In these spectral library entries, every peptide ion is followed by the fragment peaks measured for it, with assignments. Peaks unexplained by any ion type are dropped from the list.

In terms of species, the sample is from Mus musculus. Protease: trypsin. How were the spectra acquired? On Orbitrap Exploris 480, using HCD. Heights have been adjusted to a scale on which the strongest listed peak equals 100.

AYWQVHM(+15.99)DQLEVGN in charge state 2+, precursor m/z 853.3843
159.091; I=100.0 "Imm-W"
173.056; I=57.6 "y2-NH3"
190.083; I=88.8 "y2"
207.113; I=63.1 "a2"
235.107; I=25.6 "b2"
243.135; I=29.4 "int(LE)"
289.152; I=48.9 "y3"
315.145; I=37.4 "int(WQ)"
588.251; I=59.2 "b9²⁺"
785.375; I=31.9 "b6"
1047.441; I=41.6 "b8"
1175.496; I=85.3 "b9"
1288.569; I=38.8 "b10"
1417.621; I=77.5 "b11"
Estimated confidence: 99%

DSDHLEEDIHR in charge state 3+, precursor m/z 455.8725
156.593; I=21.4 "y2²⁺"
175.072; I=38.6 "a2"
175.119; I=80.3 "y1"
213.135; I=36.9 "y3²⁺"
223.157; I=13.6 "int(HL-CO)"
251.151; I=24.1 "int(HL)"
253.095; I=28.1 "int(DH)"
312.176; I=100.0 "y2"
326.166; I=16.7 "y5-H2O²⁺"
425.266; I=52.0 "y3"
540.287; I=22.0 "y4"
568.243; I=24.4 "b5"
669.332; I=45.1 "y5"
697.277; I=28.6 "b6"
798.379; I=43.3 "y6"
826.310; I=21.6 "b7"
911.450; I=23.6 "y7"
Estimated confidence: 99%